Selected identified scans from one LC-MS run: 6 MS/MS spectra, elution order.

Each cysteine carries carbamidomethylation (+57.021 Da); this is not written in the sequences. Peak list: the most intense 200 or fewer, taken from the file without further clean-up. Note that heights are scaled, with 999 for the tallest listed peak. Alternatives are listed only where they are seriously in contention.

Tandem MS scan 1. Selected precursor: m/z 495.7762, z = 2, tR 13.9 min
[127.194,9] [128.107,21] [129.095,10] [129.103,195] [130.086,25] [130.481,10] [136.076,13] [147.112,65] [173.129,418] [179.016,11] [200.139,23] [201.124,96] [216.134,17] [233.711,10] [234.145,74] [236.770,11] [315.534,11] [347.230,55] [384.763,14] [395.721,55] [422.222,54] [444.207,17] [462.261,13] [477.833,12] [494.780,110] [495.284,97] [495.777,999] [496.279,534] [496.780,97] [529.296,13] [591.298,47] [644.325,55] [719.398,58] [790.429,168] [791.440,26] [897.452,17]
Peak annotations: 147.112 (y1 +K), 234.145 (y2 +S), 347.230 (y3 +L), 462.261 (y4 +D), 591.298 (y5 +E), 719.398 (y6 +K), 790.429 (y7 +A), 395.721 (y7(2+)), 201.124 (b2 +SI), 529.296 (b5 +AKE), 644.325 (b6 +D), 129.103 (y1-H2O), 130.086 (y1-NH3), 216.134 (y2-H2O), 173.129 (a2), 495.777 (prec(2+)), 200.139 (internal-AK), 444.207 (internal-AKED), 496.279 (prec(2+)+i), 496.780 (prec(2+)+2i)
First choice: SIAKEDLSK, 99%
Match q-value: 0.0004 | Neutral mass: 989.538 Da | Order not fixed by the main ion series: S1-I2

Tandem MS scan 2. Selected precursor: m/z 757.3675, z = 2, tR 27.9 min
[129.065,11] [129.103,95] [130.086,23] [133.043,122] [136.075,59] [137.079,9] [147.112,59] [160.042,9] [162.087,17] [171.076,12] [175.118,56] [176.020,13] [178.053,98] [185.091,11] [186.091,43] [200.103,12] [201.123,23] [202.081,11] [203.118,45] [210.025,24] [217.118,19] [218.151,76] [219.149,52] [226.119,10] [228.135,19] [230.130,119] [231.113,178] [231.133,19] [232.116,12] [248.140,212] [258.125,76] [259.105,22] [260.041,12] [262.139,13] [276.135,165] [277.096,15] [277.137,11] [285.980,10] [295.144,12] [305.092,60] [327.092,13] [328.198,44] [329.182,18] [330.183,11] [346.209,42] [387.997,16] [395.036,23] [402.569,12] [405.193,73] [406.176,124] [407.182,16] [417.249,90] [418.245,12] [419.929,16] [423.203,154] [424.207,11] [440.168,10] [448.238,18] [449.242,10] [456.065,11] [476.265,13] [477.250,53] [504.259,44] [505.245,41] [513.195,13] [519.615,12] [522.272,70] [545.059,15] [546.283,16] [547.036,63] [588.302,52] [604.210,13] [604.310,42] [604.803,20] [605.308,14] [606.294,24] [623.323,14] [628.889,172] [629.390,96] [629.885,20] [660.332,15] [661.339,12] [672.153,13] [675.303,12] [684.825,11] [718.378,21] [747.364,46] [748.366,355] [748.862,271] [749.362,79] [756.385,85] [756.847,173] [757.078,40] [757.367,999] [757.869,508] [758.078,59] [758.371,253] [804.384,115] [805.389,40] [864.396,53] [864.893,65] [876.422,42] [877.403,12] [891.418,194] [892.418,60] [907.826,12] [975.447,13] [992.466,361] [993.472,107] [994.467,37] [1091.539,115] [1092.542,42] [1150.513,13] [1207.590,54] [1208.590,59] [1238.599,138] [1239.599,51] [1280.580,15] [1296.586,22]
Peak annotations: 147.112 (y1 +K), 218.151 (y2 +A), 346.209 (y3 +Q), 417.249 (y4 +A), 546.283 (y5 +E), 660.332 (y6 +N), 747.364 (y7 +S), 804.384 (y8 +G), 891.418 (y9 +S), 992.466 (y10 +T), 1091.539 (y11 +V), 1238.599 (y12 +F), 276.135 (b2 +QF), 423.203 (b3 +F), 522.272 (b4 +V), 623.323 (b5 +T), 1296.586 (b12), 129.103 (y1-H2O), 130.086 (y1-NH3), 201.123 (y2-NH3), 328.198 (y3-H2O), 329.182 (y3-NH3), 975.447 (y10-NH3), 684.825 (y13-NH3(2+)), 258.125 (b2-H2O), 259.105 (b2-NH3), 405.193 (b3-H2O), 406.176 (b3-NH3), 504.259 (b4-H2O), 505.245 (b4-NH3), 606.294 (b5-NH3), 1150.513 (b11-H2O), 248.140 (a2), 748.366 (prec-H2O(2+)), 757.367 (prec(2+)), 200.103 (internal-AQ), 202.081 (internal-SN), 295.144 (internal-FF), 277.137 (b2+i), 407.182 (b3-NH3+i), 424.207 (b3+i), 661.339 (y6+i), 748.862 (prec-H2O(2+)+i), 749.362 (prec-H2O(2+)+2i), 757.869 (prec(2+)+i), 758.371 (prec(2+)+2i), 805.389 (y8+i), 892.418 (y9+i), 993.472 (y10+i), 994.467 (y10+2i), 1092.542 (y11+i), 1239.599 (y12+i)
First choice: QFFVTSGSNEAQAK, 99%
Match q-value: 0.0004 | Neutral mass: 1512.720 Da | Order not fixed by the main ion series: Q1-F2

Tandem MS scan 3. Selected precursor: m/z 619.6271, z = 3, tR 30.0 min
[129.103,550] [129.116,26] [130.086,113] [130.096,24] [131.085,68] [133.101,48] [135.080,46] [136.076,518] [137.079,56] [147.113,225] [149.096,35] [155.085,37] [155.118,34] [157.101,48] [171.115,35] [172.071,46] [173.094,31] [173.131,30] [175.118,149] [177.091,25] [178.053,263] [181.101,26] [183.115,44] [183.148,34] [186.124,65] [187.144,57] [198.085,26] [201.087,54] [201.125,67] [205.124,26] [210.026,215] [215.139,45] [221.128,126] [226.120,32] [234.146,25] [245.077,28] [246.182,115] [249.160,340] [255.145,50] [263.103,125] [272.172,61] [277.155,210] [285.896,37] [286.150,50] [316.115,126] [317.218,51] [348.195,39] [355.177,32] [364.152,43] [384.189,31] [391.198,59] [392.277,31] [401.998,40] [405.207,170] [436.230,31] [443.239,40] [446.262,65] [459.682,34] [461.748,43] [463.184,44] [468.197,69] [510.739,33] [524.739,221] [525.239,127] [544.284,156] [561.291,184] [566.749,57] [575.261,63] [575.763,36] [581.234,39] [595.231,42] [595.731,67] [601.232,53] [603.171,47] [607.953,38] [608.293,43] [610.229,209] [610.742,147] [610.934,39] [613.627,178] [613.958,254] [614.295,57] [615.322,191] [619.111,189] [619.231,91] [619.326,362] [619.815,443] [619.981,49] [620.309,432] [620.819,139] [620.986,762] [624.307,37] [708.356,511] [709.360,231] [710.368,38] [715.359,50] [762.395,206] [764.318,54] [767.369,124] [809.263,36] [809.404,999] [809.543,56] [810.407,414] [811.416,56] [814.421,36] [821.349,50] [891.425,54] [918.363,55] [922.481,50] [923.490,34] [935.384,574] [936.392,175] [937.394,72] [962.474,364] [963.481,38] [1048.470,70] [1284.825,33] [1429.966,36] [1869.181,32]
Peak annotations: 147.113 (y1 +K), 246.182 (y2 +V), 317.218 (y3 +A), 446.262 (y4 +E), 561.291 (y5 +D), 708.356 (y6 +F), 809.404 (y7 +T), 405.207 (y7(2+)), 922.481 (y8 +I), 461.748 (y8(2+)), 391.198 (b3 +KFD), 764.318 (b7), 821.349 (b8 +G), 935.384 (b9 +N), 468.197 (b9(2+)), 1048.470 (b10 +I), 524.739 (b10(2+)), 575.261 (b11(2+) +T), 129.103 (y1-H2O), 130.086 (y1-NH3), 624.307 (y12-H2O(2+)), 918.363 (b9-NH3), 459.682 (b9-NH3(2+)), 566.749 (b11-NH3(2+)), 613.627 (prec-H2O(3+)), 613.958 (prec-NH3(3+)), 171.115 (internal-AV), 172.071 (internal-NG), 173.094 (internal-EA-CO), 187.144 (internal-IT-CO), 201.087 (internal-EA), 215.139 (internal-IT), 245.077 (internal-DE), 263.103 (internal-FD), 316.115 (internal-DEA), 364.152 (internal-TFD), 463.184 (internal-FDEA), 525.239 (b10(2+)+i), 575.763 (b11(2+)+i), 614.295 (prec-NH3(3+)+i), 709.360 (y6+i), 710.368 (y6+2i), 810.407 (y7+i), 811.416 (y7+2i), 923.490 (y8+i), 936.392 (b9+i), 937.394 (b9+2i)
First choice: KFDSNGDGNITFDEAVK, 99%
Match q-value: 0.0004 | Neutral mass: 1855.859 Da | Order not fixed by the main ion series: K1-D3, S4-D7
Another precursor seems to contribute: YLAEFATGNPR, 2+, precursor 619.81. Ions: 175.118 (y1), 272.172 (y2), 277.155 (b2), 348.195 (b3), 443.239 (y4), 544.284 (y5), 615.322 (y6), 762.395 (y7), 962.474 (y9)

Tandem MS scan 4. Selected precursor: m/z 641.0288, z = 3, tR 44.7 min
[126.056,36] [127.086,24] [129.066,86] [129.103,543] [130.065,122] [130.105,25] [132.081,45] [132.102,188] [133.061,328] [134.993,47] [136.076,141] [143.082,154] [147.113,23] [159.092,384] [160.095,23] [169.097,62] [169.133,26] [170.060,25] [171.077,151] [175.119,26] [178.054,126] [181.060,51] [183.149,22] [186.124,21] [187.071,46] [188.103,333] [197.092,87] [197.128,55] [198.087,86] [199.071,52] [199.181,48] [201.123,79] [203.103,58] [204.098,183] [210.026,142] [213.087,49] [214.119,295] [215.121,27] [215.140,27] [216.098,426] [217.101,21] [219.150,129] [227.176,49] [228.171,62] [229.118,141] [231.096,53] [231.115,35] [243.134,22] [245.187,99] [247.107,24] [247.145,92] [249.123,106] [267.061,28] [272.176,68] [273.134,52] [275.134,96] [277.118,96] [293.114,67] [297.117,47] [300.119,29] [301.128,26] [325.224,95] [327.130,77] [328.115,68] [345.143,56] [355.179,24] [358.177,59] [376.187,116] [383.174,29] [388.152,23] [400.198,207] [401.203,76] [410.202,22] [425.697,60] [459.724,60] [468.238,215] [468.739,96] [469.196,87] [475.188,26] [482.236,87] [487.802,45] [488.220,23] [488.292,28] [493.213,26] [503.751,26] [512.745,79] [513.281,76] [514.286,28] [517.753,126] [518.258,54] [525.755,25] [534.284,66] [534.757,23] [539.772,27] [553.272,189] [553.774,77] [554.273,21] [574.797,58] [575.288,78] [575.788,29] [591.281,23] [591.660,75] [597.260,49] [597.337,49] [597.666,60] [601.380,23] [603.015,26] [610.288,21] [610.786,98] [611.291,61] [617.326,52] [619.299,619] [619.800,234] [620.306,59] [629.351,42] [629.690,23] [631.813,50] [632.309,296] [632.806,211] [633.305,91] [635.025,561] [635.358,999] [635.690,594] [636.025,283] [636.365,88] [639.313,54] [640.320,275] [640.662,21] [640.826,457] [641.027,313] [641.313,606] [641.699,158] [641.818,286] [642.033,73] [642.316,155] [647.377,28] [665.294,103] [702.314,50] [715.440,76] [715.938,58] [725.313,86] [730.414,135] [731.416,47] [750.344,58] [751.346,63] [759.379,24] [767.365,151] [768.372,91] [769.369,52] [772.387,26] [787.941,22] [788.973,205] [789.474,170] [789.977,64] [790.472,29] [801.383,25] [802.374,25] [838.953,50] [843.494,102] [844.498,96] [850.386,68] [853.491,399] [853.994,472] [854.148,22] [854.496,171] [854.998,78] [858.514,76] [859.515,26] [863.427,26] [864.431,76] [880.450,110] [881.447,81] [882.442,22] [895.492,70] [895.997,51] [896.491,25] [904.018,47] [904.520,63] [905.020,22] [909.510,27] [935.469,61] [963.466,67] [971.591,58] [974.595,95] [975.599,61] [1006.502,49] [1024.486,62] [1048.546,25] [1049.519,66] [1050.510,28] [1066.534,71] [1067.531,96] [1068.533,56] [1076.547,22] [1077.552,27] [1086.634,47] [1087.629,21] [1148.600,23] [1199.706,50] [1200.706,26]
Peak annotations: 132.102 (y1 +L), 245.187 (y2 +L), 974.595 (y8), 487.802 (y8(2+)), 601.380 (y10(2+) +VK), 715.440 (y12(2+) +VE), 788.973 (y13(2+) +F), 853.491 (y14(2+) +E), 904.018 (y15(2+) +T), 603.015 (y15(3+)), 216.098 (b2 +NT), 345.143 (b3 +E), 591.281 (b5 +FV), 838.953 (b14(2+)), 895.492 (b15(2+) +L), 227.176 (y2-H2O), 198.087 (b2-H2O), 199.071 (b2-NH3), 327.130 (b3-H2O), 328.115 (b3-NH3), 475.188 (b4-NH3), 702.314 (b6-H2O), 801.383 (b7-H2O), 188.103 (a2), 635.025 (prec-H2O(3+)), 635.358 (prec-NH3(3+)), 641.027 (prec(3+)), 325.224 (internal-VKP), 358.177 (internal-EFV-H2O), 376.187 (internal-EFV), 730.414 (internal-PVKYEL), 136.076 (immonium Y), 217.101 (b2+i), 635.690 (prec-NH3(3+)+i), 636.025 (prec-NH3(3+)+2i), 636.365 (prec-NH3(3+)+3i), 715.938 (y12(2+)+i), 731.416 (internal-PVKYEL+i), 789.474 (y13(2+)+i), 789.977 (y13(2+)+2i), 790.472 (y13(2+)+3i), 853.994 (y14(2+)+i), 854.496 (y14(2+)+2i), 854.998 (y14(2+)+3i), 895.997 (b15(2+)+i), 904.520 (y15(2+)+i), 905.020 (y15(2+)+2i), 975.599 (y8+i)
First choice: NTEFVEVKPVKYELLL, 90%
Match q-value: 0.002 | Neutral mass: 1920.065 Da | Order not fixed by the main ion series: V7-K8, P9-L14

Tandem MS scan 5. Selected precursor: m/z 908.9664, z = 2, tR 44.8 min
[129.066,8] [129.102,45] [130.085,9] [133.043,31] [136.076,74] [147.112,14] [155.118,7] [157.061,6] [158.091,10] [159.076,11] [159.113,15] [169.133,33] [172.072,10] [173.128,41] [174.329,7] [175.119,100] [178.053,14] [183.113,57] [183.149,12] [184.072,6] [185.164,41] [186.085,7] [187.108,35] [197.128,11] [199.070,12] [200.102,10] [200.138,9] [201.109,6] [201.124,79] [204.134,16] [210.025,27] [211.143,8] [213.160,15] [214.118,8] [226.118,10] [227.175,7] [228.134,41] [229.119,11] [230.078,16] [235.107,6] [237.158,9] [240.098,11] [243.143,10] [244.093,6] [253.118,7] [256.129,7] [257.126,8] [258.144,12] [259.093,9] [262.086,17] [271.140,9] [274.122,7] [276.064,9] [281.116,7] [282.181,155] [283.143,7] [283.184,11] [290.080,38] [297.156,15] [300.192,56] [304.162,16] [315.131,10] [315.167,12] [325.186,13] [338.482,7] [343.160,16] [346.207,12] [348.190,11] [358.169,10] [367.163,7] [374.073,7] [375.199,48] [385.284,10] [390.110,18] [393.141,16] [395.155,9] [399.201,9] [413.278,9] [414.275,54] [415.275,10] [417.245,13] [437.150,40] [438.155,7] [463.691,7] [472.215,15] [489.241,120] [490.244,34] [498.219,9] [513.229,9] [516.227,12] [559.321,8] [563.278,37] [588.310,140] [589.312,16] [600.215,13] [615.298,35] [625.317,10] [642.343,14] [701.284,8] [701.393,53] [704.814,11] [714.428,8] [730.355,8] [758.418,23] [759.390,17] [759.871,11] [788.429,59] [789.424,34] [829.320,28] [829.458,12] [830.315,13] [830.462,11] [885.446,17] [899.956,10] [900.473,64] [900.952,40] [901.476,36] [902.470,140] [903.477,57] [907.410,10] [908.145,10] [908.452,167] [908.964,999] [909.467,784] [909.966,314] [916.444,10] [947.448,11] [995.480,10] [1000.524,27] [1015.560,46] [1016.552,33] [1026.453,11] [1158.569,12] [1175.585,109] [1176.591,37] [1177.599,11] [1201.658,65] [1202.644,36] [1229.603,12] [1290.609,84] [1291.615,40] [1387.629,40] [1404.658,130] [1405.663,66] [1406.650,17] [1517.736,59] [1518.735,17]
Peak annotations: 175.119 (y1 +R), 304.162 (y2 +E), 375.199 (y3 +A), 489.241 (y4 +N), 588.310 (y5 +V), 701.393 (y6 +I), 788.429 (y7 +S), 902.470 (y8 +N), 1015.560 (y9 +L), 1175.585 (y10 +C), 1290.609 (y11 +D), 1404.658 (y12 +N), 1517.736 (y13 +L), 201.124 (b2 +IS), 300.192 (b3 +V), 413.278 (b4 +L), 642.343 (b6 +ND), 158.091 (y1-NH3), 358.169 (y3-NH3), 472.215 (y4-NH3), 885.446 (y8-NH3), 1158.569 (y10-NH3), 1387.629 (y12-NH3), 183.113 (b2-H2O), 282.181 (b3-H2O), 625.317 (b6-NH3), 173.128 (a2), 385.284 (a4), 899.956 (prec-H2O(2+)), 908.964 (prec(2+)), 159.113 (internal-SV-CO), 185.164 (internal-VL-CO), 187.108 (internal-SV), 200.138 (internal-LN-CO), 213.160 (internal-VL), 214.118 (internal-VN), 228.134 (internal-LN), 230.078 (internal-ND), 274.122 (internal-CL), 276.064 (internal-DC), 297.156 (internal-LNS-H2O), 315.131 (internal-NAE), 315.167 (internal-LNS), 343.160 (internal-LND), 390.110 (internal-NDC), 133.043 (immonium C(cam)), 283.184 (b3-H2O+i), 490.244 (y4+i), 589.312 (y5+i), 903.477 (y8+i), 909.467 (prec(2+)+i), 909.966 (prec(2+)+2i), 1176.591 (y10+i), 1177.599 (y10+2i), 1291.615 (y11+i), 1405.663 (y12+i), 1518.735 (y13+i)
First choice: ISVLNDCLNSIVNAER, 99%
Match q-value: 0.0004 | Neutral mass: 1815.918 Da | Order not fixed by the main ion series: I1-S2

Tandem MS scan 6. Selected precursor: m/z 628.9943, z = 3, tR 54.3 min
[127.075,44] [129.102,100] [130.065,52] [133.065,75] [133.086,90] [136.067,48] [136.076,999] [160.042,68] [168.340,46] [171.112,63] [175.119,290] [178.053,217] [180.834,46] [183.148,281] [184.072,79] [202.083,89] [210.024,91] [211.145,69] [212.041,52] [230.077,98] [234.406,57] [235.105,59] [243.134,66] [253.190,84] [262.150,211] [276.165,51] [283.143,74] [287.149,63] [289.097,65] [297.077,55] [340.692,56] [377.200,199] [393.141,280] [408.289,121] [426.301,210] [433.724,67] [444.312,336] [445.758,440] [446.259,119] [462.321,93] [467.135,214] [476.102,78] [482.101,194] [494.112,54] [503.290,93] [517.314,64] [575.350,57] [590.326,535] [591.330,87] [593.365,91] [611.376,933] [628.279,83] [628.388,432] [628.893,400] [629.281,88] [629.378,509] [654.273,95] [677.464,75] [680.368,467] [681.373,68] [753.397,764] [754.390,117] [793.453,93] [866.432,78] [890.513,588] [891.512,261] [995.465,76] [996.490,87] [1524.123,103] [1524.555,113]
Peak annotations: 175.119 (y1 +R), 276.165 (y2 +T), 517.314 (y4 +QL), 680.368 (y5 +Y), 340.692 (y5(2+)), 793.453 (y6 +I), 890.513 (y7 +P), 445.758 (y7(2+)), 654.273 (b5), 866.432 (b7 +VL), 995.465 (b8 +E), 136.076 (immonium Y), 446.259 (y7(2+)+i), 681.373 (y5+i), 891.512 (y7+i)
First choice: AFCQFVLEPIYQLTR, 99%
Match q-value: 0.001 | Neutral mass: 1883.961 Da | Order not fixed by the main ion series: A1-F5, V6-L7, Q12-L13

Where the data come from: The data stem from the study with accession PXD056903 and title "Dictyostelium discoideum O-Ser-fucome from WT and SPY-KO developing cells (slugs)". In terms of species, the sample is from Dictyostelium discoideum. Anti-FOS antibody bead immunoprecipitation from CHAPS lysate, elution with methylfucoside in urea, reduction, alkylation, LysC/trypsin digestion, C18 cleanup; nanoLC 75 min gradient, Q Exactive Plus, stepped HCD, top 20. Recorded for this sample: strain: AX3; genotype: wild type; treatment: immunoprecipitation with anti-O-Ser-fucose antibody; extract: anti-FOS immunoprecipitate. Protease used: trypsin. MS/MS on Q Exactive Plus, fragmentation by HCD.